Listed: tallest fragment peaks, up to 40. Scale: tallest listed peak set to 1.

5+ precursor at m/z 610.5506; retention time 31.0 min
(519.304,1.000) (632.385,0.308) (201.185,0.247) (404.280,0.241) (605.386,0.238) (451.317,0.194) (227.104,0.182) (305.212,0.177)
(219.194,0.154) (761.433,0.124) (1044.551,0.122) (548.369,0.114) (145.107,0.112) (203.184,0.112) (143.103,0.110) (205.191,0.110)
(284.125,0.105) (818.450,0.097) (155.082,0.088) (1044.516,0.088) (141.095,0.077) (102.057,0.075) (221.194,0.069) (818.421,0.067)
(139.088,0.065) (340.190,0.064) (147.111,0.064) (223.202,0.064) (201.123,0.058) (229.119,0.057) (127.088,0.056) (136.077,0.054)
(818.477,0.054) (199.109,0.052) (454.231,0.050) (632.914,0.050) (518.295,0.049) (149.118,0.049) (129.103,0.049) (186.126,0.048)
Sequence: [iTRAQ8plex]-VDIEGPEINVEGVEGGLK[iTRAQ8plex]GPK[iTRAQ8plex] (very high, 99%)
Modified residues: an iTRAQ 8-plex tag on the N-terminus, an iTRAQ 8-plex tag on K18 and an iTRAQ 8-plex tag on K21 | Formula: C114[13C]21H226N33[15N]3O42 | Calculated monoisotopic mass: 3047.7271 Da | From protein: AHNAK nucleoprotein (AHNAK, A0ABI8ARF9) | Position in protein: 3420-3440 | Species: Felis catus | Observed mass: 3047.717 Da | Order not shown by the fragments: P6-E7, I8-E14, G15-K18
Peak labels: 155.082 -> int GP, 201.123 -> int DI-28, 227.104 -> int PE, 229.119 -> int DI, 284.125 -> int EGP, 305.212 -> cleaved tag, 404.280 -> b(1), 451.317 -> y(1), 454.231 -> int PEIN, 519.304 -> b(2), 548.369 -> y(2), 605.386 -> y(3), 632.385 -> b(3), 632.914 -> y(7)^2, 761.433 -> b(4), 818.450 -> b(5), 1044.551 -> b(7)

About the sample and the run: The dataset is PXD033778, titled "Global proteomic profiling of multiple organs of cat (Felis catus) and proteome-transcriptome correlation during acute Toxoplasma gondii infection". The biological material was derived from Felis catus. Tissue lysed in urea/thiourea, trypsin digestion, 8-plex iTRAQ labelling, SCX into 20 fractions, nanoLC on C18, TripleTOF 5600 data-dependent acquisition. Experimental condition: time: 7 days post-infection. Cleavage enzyme: trypsin. Note that the instrument was TripleTOF 5600.